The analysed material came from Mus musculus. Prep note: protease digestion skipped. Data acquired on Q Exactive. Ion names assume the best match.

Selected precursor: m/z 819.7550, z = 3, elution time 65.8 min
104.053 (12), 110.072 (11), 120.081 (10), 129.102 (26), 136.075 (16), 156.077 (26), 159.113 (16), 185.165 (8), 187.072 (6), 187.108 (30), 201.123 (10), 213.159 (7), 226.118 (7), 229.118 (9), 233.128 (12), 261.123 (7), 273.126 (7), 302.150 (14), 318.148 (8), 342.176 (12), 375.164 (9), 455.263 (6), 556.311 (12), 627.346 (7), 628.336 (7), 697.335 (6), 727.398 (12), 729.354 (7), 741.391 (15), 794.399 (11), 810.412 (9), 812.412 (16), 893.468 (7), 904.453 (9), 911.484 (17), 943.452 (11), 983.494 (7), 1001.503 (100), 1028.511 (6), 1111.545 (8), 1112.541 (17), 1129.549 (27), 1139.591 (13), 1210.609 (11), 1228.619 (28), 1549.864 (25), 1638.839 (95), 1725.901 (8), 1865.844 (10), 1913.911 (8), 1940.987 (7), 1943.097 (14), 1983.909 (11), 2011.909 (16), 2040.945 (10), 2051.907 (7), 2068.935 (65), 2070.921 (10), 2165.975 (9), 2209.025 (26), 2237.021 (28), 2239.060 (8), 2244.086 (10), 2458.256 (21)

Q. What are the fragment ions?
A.
mz,ion
156.08,y1+ +H
342.18,y3+ +SV
455.26,y4+ +L
556.31,y5+ +T
627.35,y6+ +A
741.39,y7+ +N
904.45,y8+ +Y
1001.50,y9+ +P
187.11,b2+ +SV
318.15,b3+ +M
1028.51,b10+
1129.55,b11+ +T
1228.62,b12+ +V
983.49,y9-H2O+
1111.55,b11-H2O+
1112.54,b11-NH3+
1210.61,b12-H2O+
159.11,a2+
375.16,int(PYN)
104.05,immonium M
110.07,immonium H
136.08,immonium Y

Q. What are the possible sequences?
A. SVMPSPKVSDTVVEPYNATLSVH
Confidence: probable, 90%

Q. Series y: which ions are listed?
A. y1, y3, y4, y5, y6, y7, y8 and y9.

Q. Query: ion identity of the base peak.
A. The ion y9+ accounts for m/z 1001.503: the last 9 residues (PYNATLSVH), charge 1+.

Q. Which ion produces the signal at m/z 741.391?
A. That peak, m/z 741.391, is y7+: the last 7 residues (NATLSVH), charge 1+.